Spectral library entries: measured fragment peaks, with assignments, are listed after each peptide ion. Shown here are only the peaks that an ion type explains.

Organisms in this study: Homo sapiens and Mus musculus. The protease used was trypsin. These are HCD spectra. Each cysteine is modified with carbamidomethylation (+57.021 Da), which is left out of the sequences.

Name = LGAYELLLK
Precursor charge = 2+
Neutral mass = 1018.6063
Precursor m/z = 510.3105
| MZ | RA | ion |
| :--- | :--- | :--- |
| 129.102 | 0.19 | y1-H2O |
| 130.086 | 0.16 | y1-NH3 |
| 136.076 | 0.50 | immonium Y |
| 143.118 | 0.28 | a2 |
| 147.113 | 0.31 | y1 |
| 171.113 | 1.00 | b2 |
| 199.180 | 0.07 | int LL-CO |
| 207.113 | 0.22 | int AY-CO |
| 215.139 | 0.04 | int EL-CO |
| 227.175 | 0.13 | int LL |
| 235.107 | 0.15 | int AY |
| 242.150 | 0.20 | b3 |
| 242.186 | 0.06 | y2-H2O |
| 243.133 | 0.12 | int EL |
| 260.197 | 0.35 | y2 |
| 265.118 | 0.06 | int YE-CO |
| 292.129 | 0.10 | int GAY |
| 293.113 | 0.32 | int YE |
| 338.208 | 0.04 | int ELL-H2O |
| 356.217 | 0.14 | int ELL |
| 364.149 | 0.20 | int AYE |
| 373.280 | 0.30 | y3 |
| 377.219 | 0.06 | a4 |
| 405.212 | 0.03 | b4 |
| 406.197 | 0.33 | int YEL |
| 421.171 | 0.21 | int GAYE |
| 469.304 | 0.02 | int ELLL |
| 477.234 | 0.17 | int AYEL |
| 486.365 | 0.25 | y4 |
| 506.260 | 0.11 | a5 |
| 516.245 | 0.07 | b5-H2O |
| 519.282 | 0.11 | int YELL |
| 534.255 | 0.28 | b5 |
| 597.401 | 0.05 | y5-H2O |
| 615.407 | 0.24 | y5 |
| 619.344 | 0.08 | a6 |
| 629.329 | 0.03 | b6-H2O |
| 647.339 | 0.24 | b6 |
| 732.430 | 0.02 | a7 |
| 760.423 | 0.05 | b7 |
| 778.470 | 0.24 | y6 |
| 849.507 | 0.21 | y7 |
| 906.529 | 0.62 | y8 |
Probability correct: 0.99